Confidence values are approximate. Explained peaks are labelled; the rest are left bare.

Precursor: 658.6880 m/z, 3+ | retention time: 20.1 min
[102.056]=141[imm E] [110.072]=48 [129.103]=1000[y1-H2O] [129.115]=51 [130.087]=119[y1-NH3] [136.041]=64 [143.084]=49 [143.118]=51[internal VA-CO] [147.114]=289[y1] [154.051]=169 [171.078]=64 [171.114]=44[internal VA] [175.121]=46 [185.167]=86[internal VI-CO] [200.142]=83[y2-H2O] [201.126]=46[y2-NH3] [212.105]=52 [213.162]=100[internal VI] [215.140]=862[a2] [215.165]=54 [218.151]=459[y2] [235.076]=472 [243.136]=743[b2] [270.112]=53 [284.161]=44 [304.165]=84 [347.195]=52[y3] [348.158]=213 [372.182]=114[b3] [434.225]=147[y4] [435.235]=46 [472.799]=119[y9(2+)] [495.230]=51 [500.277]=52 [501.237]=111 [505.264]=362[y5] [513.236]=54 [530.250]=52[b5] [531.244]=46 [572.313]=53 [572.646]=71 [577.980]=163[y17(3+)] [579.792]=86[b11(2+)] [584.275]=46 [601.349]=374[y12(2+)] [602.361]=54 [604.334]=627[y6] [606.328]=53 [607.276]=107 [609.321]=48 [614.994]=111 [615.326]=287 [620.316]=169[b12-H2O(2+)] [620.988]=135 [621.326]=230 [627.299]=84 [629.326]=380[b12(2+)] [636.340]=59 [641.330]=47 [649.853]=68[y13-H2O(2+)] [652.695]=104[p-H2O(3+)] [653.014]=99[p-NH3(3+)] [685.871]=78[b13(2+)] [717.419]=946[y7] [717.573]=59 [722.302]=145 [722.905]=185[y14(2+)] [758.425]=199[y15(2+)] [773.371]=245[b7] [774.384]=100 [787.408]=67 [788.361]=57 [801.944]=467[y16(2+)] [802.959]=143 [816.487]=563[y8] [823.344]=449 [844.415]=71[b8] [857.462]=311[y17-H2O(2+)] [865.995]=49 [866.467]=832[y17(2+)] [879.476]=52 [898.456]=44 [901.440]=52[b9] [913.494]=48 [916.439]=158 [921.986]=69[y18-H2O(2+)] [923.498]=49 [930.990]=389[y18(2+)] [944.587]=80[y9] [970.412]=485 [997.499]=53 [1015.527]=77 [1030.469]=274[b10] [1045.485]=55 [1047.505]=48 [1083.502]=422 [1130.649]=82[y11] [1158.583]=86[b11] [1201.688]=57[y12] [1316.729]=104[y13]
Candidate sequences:
- LEESAKDAGEKVIVASEAK | near certain, 99%
Elemental formula: C84H144N22O32 | Error: +5.3 ppm | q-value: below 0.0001 | From protein: Uncharacterized protein (C3Y92_17685, A0A4P6HQB5) | Location: 144-162 | Observed mass: 1973.042 Da

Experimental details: Conditions of this sample: material: cells; genotype: wild type; treatment: electron donor: methanol; dose: 20 mM; medium: sulfate basal medium with cobalt and vitamin B12; time: mid-exponential phase. Enzymatic digestion was performed using trypsin. Which instrument and fragmentation? Orbitrap Exploris 480 and HCD.